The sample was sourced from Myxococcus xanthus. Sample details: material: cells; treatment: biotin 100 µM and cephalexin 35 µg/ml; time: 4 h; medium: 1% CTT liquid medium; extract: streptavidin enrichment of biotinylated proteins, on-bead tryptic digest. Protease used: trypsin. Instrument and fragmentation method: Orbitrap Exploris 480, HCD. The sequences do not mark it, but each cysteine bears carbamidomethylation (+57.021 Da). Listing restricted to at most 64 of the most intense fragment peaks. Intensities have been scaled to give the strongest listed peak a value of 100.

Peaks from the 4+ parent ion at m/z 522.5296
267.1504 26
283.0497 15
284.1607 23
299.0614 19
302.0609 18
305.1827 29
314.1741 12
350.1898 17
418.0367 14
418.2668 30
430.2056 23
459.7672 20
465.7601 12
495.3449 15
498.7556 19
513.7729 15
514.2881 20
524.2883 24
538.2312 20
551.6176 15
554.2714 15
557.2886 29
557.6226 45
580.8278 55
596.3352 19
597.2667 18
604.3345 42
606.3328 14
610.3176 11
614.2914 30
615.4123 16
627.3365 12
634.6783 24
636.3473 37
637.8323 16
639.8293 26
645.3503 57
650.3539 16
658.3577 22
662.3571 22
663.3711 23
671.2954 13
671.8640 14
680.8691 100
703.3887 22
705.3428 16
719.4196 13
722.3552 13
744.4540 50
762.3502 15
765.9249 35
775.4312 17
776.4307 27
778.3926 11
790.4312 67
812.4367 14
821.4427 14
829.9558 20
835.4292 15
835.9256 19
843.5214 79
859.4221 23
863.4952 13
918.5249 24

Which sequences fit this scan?
NADKQGLAELEKSVGELGTK - very high, 99%

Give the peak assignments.
305.1827 → y3
314.1741 → internal-LAE
418.2668 → y4
459.7672 → y9^2
524.2883 → y10^2
557.2886 → b16^3
557.6226 → b16^3 iso1
580.8278 → y11^2
596.3352 → y17^3
597.2667 → b6-17
604.3345 → y6
614.2914 → b6
634.6783 → y18^3
636.3473 → y12-18^2
645.3503 → y12^2
658.3577 → y19^3
671.8640 → y13-18^2
680.8691 → y13^2
765.9249 → y15^2
790.4312 → y8
821.4427 → y16-17^2
829.9558 → y16^2
835.4292 → b16^2
835.9256 → b16^2 iso1
918.5249 → y9

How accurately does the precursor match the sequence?
Since the calculated m/z is 522.5299, the error works out to -0.6 ppm.

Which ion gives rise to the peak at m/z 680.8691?
What appears at m/z 680.8691 is y13^2, namely the last 13 residues (AELEKSVGELGTK), charge 2+.

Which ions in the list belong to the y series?
y3, y4, y6, y8, y9, y10, y11, y12, y13, y15, y16, y17, y18 and y19.

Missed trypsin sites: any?
2 found, after K4 and K12.